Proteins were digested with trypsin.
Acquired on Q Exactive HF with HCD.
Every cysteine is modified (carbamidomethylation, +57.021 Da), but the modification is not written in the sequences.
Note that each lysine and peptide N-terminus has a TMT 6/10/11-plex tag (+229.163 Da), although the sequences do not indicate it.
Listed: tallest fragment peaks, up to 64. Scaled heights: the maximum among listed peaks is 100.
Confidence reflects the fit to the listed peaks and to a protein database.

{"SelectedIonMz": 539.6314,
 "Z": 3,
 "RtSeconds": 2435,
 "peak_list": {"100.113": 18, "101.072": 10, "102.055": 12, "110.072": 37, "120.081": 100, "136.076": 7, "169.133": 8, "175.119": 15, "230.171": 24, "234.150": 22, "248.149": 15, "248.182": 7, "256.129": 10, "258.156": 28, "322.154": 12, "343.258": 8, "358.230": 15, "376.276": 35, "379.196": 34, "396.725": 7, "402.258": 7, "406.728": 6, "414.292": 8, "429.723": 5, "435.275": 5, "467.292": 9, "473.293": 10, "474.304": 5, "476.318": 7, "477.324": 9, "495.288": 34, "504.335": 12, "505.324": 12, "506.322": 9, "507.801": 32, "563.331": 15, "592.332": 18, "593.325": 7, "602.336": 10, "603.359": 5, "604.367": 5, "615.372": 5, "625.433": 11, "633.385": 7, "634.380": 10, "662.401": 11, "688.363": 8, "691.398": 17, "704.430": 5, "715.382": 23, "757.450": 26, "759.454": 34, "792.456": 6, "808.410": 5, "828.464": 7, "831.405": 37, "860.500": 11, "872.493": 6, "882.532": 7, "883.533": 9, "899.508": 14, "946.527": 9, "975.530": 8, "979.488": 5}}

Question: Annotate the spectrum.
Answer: {"imm(Q)": 101.07, "imm(H)": 110.07, "imm(F)": 120.08, "y1": 175.12, "tag ion": 230.17, "b3^2+": 248.15, "b2": 358.23, "b5^2+": 379.20, "b6^2+": 429.72, "y3": 435.28, "a3": 467.29, "b3": 495.29, "y4": 563.33, "y5": 662.40, "y6": 759.45, "y7": 860.50, "y8": 975.53}

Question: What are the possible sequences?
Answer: {"AGHFDTPVQFLR": "99%"}